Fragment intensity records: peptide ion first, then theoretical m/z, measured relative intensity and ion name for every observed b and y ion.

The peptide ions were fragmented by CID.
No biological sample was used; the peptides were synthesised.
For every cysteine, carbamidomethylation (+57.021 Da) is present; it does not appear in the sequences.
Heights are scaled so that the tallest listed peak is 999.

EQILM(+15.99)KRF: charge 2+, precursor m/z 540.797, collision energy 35
	823.486/624 "y(6)"
	710.402/749 "y(5)"
	597.318/375 "y(4)"
	476.276/500 "y(7)^2"
	458.258/999 "b(7)^2"
	450.282/500 "y(3)"
	412.247/375 "y(6)^2"
	380.207/125 "b(6)^2"
	371.193/125 "b(3)"
	322.187/375 "y(2)"
	258.108/250 "b(2)"

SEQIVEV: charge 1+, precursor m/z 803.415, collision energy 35
	686.336/999 "b(6)"
	587.340/90 "y(5)"
	557.293/889 "b(5)"
	459.281/30 "y(4)"
	458.225/340 "b(4)"
	345.140/120 "b(3)"

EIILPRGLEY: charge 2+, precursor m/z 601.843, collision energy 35
	1021.604/200 "b(9)"
	960.551/150 "y(8)"
	892.561/140 "b(8)"
	847.467/220 "y(7)"
	779.477/20 "b(7)"
	734.383/999 "y(6)"
	637.330/20 "y(5)"
	566.355/50 "b(5)"
	537.321/40 "y(9)^2"
	511.306/629 "b(9)^2"
	481.229/100 "y(4)"
	469.302/150 "b(4)"
	446.784/50 "b(8)^2"
	424.208/110 "y(3)"
	390.242/10 "b(7)^2"
	367.695/40 "y(6)^2"
	356.218/140 "b(3)"
	319.169/180 "y(5)^2"
	311.124/80 "y(2)"
	243.134/80 "b(2)"
	182.081/110 "y(1)"

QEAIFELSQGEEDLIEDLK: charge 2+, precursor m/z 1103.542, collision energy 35
	1948.975/25 "y(17)"
	1946.887/50 "b(17)"
	1877.938/62 "y(16)"
	1831.860/75 "b(16)"
	1764.854/275 "y(15)"
	1702.817/150 "b(15)"
	1617.785/275 "y(14)"
	1589.733/62 "b(14)"
	1488.743/512 "y(13)"
	1476.649/75 "b(13)"
	1375.659/899 "y(12)"
	1361.622/62 "b(12)"
	1288.627/150 "y(11)"
	1232.579/62 "b(11)"
	1160.568/999 "y(10)"
	1046.515/112 "b(9)"
	1039.512/50 "y(18)^2"
	974.991/50 "y(17)^2"
	974.504/350 "y(8)"
	939.473/50 "y(16)^2"
	918.457/75 "b(8)"
	882.931/87 "y(15)^2"
	845.461/175 "y(7)"
	831.425/150 "b(7)"
	809.396/25 "y(14)^2"
	744.875/62 "y(13)^2"
	730.435/137 "y(6)"
	718.341/187 "b(6)"
	688.333/12 "y(12)^2"
	644.817/25 "y(11)^2"
	617.350/187 "y(5)"
	580.788/25 "y(10)^2"
	552.277/25 "y(9)^2"
	504.266/250 "y(4)"
	442.230/87 "b(4)"
	375.224/62 "y(3)"
	329.146/37 "b(3)"

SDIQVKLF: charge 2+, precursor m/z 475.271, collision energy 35
	784.456/999 "b(7)"
	747.476/242 "y(6)"
	671.372/273 "b(6)"
	634.392/673 "y(5)"
	543.277/579 "b(5)"
	506.334/547 "y(4)"
	444.209/315 "b(4)"
	431.755/63 "y(7)^2"
	407.265/515 "y(3)"
	392.732/305 "b(7)^2"
	374.242/778 "y(6)^2"
	336.190/21 "b(6)^2"
	317.700/11 "y(5)^2"
	316.150/347 "b(3)"
	279.170/652 "y(2)"
	203.066/116 "b(2)"
	166.086/631 "y(1)"

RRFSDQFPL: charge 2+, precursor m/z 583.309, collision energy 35
	1034.517/20 "b(8)"
	937.464/360 "b(7)"
	790.395/40 "b(6)"
	706.341/20 "y(6)"
	662.337/919 "b(5)"
	547.310/30 "b(4)"
	517.762/380 "b(8)^2"
	505.259/120 "y(8)^2"
	504.282/150 "y(4)"
	469.236/999 "b(7)^2"
	460.278/30 "b(3)"
	395.701/170 "b(6)^2"
	376.223/80 "y(3)"
	331.672/549 "b(5)^2"
	313.210/40 "b(2)"
	274.159/10 "b(4)^2"
	229.155/759 "y(2)"

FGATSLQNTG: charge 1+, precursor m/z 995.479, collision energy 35
	920.447/999 "b(9)"
	848.411/40 "y(9)"
	819.400/400 "b(8)"
	791.389/120 "y(8)"
	720.352/110 "y(7)"
	705.357/519 "b(7)"
	619.305/70 "y(6)"
	577.298/130 "b(6)"
	532.273/100 "y(5)"
	464.214/30 "b(5)"
	419.188/110 "y(4)"
	377.182/50 "b(4)"

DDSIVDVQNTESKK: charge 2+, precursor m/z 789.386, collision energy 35
	1431.660/20 "b(13)"
	1303.565/10 "b(12)"
	1260.679/30 "y(11)"
	1216.533/20 "b(11)"
	1147.595/709 "y(10)"
	1087.490/20 "b(10)"
	1048.527/999 "y(9)"
	986.443/20 "b(9)"
	933.500/569 "y(8)"
	872.400/20 "b(8)"
	834.432/340 "y(7)"
	744.341/80 "b(7)"
	731.873/380 "y(13)^2"
	716.334/20 "b(13)^2"
	706.373/220 "y(6)"
	674.359/739 "y(12)^2"
	645.273/120 "b(6)"
	630.843/140 "y(11)^2"
	592.330/70 "y(5)"
	574.301/250 "y(10)^2"
	530.246/110 "b(5)"
	524.767/50 "y(9)^2"
	491.282/40 "y(4)"
	467.254/50 "y(8)^2"
	431.177/160 "b(4)"
	362.240/90 "y(3)"
	318.093/140 "b(3)"
	231.061/30 "b(2)"

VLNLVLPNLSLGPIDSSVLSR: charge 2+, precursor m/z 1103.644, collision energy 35
	1945.137/20 "b(19)"
	1832.053/20 "b(18)"
	1767.001/20 "y(17)"
	1667.933/250 "y(16)"
	1558.920/30 "b(15)"
	1554.849/999 "y(15)"
	1457.796/20 "y(14)"
	1443.893/30 "b(14)"
	1343.753/40 "y(13)"
	1233.757/100 "b(12)"
	1230.669/240 "y(12)"
	1176.735/110 "b(11)"
	1143.637/140 "y(11)"
	1063.651/70 "b(10)"
	1054.110/20 "y(20)^2"
	1030.553/519 "y(10)"
	997.568/60 "y(19)^2"
	976.619/130 "b(9)"
	973.531/250 "y(9)"
	940.546/40 "y(18)^2"
	884.004/20 "y(17)^2"
	876.479/10 "y(8)"
	863.535/20 "b(8)"
	834.470/170 "y(16)^2"
	777.928/40 "y(15)^2"
	763.394/60 "y(7)"
	749.492/20 "b(7)"
	729.402/20 "y(14)^2"
	652.439/160 "b(6)"
	648.367/50 "y(6)"
	615.838/10 "y(12)^2"
	539.355/110 "b(5)"
	474.303/10 "y(4)"
	440.287/30 "b(4)"
	375.235/20 "y(3)"
	327.203/20 "b(3)"

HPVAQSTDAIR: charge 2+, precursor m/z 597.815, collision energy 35
	1057.564/140 "y(10)"
	1020.511/20 "b(10)"
	960.511/509 "y(9)"
	861.442/290 "y(8)"
	836.390/60 "b(8)"
	790.405/50 "y(7)"
	662.347/50 "y(6)"
	575.315/40 "y(5)"
	533.283/20 "b(5)"
	529.285/999 "y(10)^2"
	405.224/20 "b(4)"
	359.240/110 "y(3)"
	310.661/10 "b(6)^2"
	288.203/10 "y(2)"
	235.119/260 "b(2)"